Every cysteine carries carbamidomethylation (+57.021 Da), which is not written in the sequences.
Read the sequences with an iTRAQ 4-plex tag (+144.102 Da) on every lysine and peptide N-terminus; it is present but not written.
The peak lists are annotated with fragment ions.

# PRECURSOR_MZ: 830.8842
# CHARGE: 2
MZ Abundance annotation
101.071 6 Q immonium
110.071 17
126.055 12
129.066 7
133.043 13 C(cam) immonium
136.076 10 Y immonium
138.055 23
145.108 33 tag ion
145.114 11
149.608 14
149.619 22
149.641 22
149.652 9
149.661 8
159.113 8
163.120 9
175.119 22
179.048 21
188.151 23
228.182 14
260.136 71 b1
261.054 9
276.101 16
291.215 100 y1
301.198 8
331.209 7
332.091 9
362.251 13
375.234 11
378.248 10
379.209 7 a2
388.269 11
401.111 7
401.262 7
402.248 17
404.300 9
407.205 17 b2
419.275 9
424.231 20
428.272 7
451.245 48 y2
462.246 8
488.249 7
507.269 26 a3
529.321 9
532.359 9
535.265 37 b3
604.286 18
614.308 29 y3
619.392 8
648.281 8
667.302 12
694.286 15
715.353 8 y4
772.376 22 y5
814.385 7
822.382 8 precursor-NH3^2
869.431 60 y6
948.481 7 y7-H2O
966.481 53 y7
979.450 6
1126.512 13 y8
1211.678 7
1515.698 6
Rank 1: DFQCPPGTYCK
Probability correct: 99%
Modified residues: only the fixed ones | Chemical formula: C67[13C]6H109N17[15N]2O21S2 | Monoisotopic mass: 1659.7629 Da | Mass error: -5.4 ppm | Share of listed intensity explained: 52% | Bond coverage: 10 of 10 | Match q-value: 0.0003 | Precursor neutral mass: 1659.754 Da

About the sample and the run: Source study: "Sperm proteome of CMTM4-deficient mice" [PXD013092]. Organism: Mus musculus. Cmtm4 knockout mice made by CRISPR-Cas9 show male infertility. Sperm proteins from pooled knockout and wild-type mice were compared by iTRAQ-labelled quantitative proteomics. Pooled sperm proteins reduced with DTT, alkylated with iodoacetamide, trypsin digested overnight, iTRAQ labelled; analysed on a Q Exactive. Conditions of this sample: material: sperm; itraq mix: Cmtm4 knockout and wild type. For digestion, trypsin was used. Spectra from Q Exactive.